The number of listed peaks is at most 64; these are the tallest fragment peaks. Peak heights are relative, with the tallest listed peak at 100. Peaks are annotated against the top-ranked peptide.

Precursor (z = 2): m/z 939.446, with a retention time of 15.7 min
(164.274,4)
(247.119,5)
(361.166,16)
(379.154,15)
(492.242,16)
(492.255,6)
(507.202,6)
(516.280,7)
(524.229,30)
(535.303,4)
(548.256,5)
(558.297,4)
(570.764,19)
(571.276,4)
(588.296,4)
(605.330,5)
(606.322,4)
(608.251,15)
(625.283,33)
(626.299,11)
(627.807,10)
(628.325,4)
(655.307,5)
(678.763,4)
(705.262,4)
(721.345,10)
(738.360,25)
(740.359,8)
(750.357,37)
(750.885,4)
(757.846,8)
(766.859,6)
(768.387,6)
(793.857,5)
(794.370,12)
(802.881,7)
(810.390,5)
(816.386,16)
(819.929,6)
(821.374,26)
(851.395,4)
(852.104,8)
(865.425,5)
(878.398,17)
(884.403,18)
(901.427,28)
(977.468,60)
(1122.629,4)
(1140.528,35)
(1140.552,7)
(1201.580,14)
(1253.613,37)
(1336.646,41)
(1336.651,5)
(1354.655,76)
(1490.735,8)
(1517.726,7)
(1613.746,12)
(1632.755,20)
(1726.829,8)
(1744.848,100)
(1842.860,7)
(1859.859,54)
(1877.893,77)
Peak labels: 361.17 y_3 +NLD, 524.23 y_4 +Y, 625.28 y_5 +T, 738.36 y_6 +L, 901.43 y_7 +Y, 821.37 b_7, 878.40 b_8 +G, 977.47 b_9 +V, 1140.53 b_10 +Y, 570.76 b_10^2+, 1253.61 b_11 +L, 1354.66 b_12 +T, 1517.73 b_13 +Y, 816.39 b_14^2+ +N, 1744.85 b_15 +L, 507.20 y_4-NH3, 608.25 y_5-NH3, 721.35 y_6-NH3, 884.40 y_7-NH3, 1336.65 b_12-H2O, 750.36 b_13-H2O^2+, 1613.75 b_14-H2O, 1726.83 b_15-H2O, 1877.89 p, 492.24 internal LTYN
Candidate: RTVDEGYGVYLTYNLD
Confidence in the match: 99%
Modified residues: none
Elemental formula: C84H124N20O29
Calculated monoisotopic mass: 1876.8843 Da
Share of listed intensity explained: 68%
Bonds covered: 9 of 15
Observed mass: 1876.877 Da

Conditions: Protease for the digest: trypsin. Note that the data were acquired on timsTOF Pro with CID fragmentation.